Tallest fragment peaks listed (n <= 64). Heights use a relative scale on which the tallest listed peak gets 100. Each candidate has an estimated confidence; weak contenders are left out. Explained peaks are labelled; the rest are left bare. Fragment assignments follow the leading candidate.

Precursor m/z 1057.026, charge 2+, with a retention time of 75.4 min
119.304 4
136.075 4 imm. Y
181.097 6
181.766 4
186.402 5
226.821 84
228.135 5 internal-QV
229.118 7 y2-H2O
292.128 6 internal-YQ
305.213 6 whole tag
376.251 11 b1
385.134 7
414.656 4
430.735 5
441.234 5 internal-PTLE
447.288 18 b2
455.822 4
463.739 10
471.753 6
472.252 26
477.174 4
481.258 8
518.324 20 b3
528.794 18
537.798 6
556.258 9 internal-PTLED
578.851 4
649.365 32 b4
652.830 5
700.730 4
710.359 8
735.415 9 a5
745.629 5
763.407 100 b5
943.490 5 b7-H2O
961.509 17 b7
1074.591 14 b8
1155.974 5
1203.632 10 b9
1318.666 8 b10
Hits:
1. [TMTpro]-AAAMNPTLEDTGYQVEV - very high, 99%
Theoretical neutral mass: 2112.0370 Da; Intensity explained: 55%; Backbone bonds with an ion: 9 of 16; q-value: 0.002; Observed mass: 2112.037 Da; Order not shown by the fragments: P6-T7, T11-V17

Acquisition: Protein cleavage by trypsin. Which instrument? Orbitrap Fusion Lumos.